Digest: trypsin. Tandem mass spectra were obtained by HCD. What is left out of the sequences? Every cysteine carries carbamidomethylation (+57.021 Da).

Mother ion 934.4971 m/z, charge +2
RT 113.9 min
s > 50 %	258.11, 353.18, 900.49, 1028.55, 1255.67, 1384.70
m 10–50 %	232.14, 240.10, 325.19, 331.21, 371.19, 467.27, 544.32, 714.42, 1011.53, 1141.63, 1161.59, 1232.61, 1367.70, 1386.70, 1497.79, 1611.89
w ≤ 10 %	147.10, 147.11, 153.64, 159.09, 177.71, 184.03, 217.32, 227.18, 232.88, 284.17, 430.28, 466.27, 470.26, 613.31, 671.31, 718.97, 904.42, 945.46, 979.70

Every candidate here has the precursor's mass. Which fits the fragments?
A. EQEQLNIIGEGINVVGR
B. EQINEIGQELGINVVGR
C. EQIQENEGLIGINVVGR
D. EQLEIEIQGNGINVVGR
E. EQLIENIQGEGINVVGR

Candidate E, EQLIENIQGEGINVVGR.

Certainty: 0.99
Peak labels: 232.14 y2; 331.21 y3; 430.28 y4; 544.32 y5; 714.42 y7; 900.49 y9; 1028.55 y10; 1141.63 y11; 1255.67 y12; 1384.70 y13; 1497.79 y14; 258.11 b2; 371.19 b3; 613.31 b5; 1011.53 y10-NH3; 1367.70 y13-NH3; 240.10 b2-H2O; 353.18 b3-H2O; 466.27 b4-H2O; 227.18 int LI; 470.26 int LIEN